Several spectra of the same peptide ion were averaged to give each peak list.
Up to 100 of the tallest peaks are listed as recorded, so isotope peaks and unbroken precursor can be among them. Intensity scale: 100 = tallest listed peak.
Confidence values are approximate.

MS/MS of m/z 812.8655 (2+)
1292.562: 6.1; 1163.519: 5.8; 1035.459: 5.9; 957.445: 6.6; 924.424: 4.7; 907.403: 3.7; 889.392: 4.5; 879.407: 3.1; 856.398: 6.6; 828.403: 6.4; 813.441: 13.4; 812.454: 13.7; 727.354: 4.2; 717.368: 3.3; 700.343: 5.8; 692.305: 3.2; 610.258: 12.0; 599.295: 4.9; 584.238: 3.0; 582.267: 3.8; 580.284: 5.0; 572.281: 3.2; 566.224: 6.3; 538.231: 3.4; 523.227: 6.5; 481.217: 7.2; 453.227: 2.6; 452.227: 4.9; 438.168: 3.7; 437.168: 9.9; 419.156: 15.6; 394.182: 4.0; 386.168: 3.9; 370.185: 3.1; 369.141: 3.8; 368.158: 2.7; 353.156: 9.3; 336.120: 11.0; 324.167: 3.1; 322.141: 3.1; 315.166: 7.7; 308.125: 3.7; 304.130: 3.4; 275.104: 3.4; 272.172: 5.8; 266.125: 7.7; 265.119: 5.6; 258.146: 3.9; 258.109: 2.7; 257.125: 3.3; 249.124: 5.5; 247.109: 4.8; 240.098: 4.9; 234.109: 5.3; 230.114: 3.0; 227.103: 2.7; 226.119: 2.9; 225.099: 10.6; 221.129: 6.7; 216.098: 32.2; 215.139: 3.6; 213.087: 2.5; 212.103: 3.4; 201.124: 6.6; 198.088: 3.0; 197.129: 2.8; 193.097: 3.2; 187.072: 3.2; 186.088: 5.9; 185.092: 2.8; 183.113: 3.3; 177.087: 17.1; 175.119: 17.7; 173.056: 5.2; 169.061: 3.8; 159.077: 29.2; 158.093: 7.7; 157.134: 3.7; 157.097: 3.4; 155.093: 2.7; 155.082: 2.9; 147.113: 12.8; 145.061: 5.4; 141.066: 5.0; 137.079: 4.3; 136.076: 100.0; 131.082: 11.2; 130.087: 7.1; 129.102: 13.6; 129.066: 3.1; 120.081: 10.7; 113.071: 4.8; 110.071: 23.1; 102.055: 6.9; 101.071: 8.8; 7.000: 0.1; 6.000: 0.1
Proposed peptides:
#1 DGYTFVSHQQEVGTG (0.99)
Theoretical neutral mass: 1623.7165 Da
Intensity explained: 68%
From protein: Isocitrate lyase (aceA, P0A9G6)
Position in protein: 392-406
Marked peaks: y2 (177.087); y3 (234.109); b2 (173.056); b3 (336.120); b4 (437.168); b5 (584.238); b8 (907.403); b9 (1035.459); b10 (1163.519); b10++ (582.267); b11 (1292.562); y2-H2O (159.077); y3-H2O (216.098); y4-H2O (315.166); y6-H2O (572.281); y7-H2O (700.343); y9-H2O (924.424); b4-H2O (419.156); b5-H2O (566.224); b8-H2O (889.392); a2 (145.061); a3 (308.125); a8 (879.407); int. VG-CO (129.102); int. VG (157.097); int. TF-CO (221.129); int. SH (225.099); int. QE-CO (230.114); int. QE-H2O (240.098); int. YT-H2O (247.109); int. TF (249.124); int. QQ (257.125); int. QE (258.109); int. VGT (258.146); int. YT (265.119); int. HQ (266.125); int. GYT-H2O (304.130); int. GYT (322.141); int. VSH (324.167); int. SHQ (353.156); int. QQE-H2O (368.158); int. QQE (386.168); int. HQQ (394.182); int. VSHQ (452.227); int. SHQQ (481.217); int. HQQE (523.227); imm(Q) (101.071); imm(E) (102.055); imm(H) (110.071); imm(F) (120.081); imm(Y) (136.076); imm(Y) M+1 (137.079); b4 M+1 (438.168); int. VSHQ M+1 (453.227)

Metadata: Derived from Escherichia coli. Fragmentation | HCD.